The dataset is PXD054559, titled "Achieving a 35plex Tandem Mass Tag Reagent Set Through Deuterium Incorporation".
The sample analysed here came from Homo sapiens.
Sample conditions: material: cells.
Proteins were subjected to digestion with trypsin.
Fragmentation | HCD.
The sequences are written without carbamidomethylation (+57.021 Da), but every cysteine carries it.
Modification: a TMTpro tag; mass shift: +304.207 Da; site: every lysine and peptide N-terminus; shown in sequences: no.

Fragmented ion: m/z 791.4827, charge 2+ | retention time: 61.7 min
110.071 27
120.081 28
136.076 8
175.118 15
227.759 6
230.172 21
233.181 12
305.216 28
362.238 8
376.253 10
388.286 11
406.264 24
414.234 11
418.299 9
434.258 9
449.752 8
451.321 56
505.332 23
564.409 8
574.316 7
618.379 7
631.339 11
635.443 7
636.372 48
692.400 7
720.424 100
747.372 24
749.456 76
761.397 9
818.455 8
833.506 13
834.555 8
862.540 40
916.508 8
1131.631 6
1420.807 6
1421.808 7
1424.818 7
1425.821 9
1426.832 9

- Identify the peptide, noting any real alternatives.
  {"TVMLIPGDK": 0.99}

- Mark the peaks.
  whole tag: 305.22
b1: 406.26
y1: 451.32
b2: 505.33
b3: 636.37
y4: 720.42
b4: 749.46
y5: 833.51
b5: 862.54

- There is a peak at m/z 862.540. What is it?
  You are looking at b5 at m/z 862.540, which corresponds to the first 5 residues (TVMLI), charge 1+.